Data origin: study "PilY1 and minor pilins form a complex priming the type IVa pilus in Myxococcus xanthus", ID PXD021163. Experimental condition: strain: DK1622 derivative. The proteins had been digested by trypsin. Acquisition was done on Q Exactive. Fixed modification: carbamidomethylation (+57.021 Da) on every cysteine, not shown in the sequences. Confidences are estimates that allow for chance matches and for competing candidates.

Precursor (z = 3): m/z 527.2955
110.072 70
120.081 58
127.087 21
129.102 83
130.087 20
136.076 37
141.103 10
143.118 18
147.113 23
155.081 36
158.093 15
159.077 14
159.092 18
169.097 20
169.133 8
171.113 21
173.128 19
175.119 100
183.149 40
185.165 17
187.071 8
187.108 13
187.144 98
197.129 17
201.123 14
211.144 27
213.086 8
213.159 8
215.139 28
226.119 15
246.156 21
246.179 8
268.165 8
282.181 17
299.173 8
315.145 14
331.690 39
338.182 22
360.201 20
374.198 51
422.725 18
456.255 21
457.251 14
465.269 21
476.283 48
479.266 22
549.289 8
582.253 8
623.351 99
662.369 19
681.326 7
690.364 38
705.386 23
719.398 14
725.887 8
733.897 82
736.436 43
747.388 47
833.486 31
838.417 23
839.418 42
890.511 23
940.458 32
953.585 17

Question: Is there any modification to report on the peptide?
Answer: No reportable modification.

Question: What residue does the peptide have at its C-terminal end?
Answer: Arginine (R).

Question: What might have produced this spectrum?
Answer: {"LGERPHGPLFTSLR": "99%"}

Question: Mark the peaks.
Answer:
175.119 y1
476.283 y4
623.351 y5
736.436 y6
833.486 y7
890.511 y8
705.386 y12 2+
733.897 y13 2+
171.113 b2
456.255 b4
690.364 b6
747.388 b7
374.198 b7 2+
422.725 b8 2+
479.266 b9 2+
158.093 y1-NH3
143.118 a2
662.369 a6
719.398 a7
127.087 GP-CO internal
155.081 GP internal
159.077 GE-CO internal
173.128 SL-CO internal
183.149 PL-CO internal
187.071 GE internal
201.123 SL internal
211.144 PL internal
268.165 GPL internal
110.072 imm. H
120.081 imm. F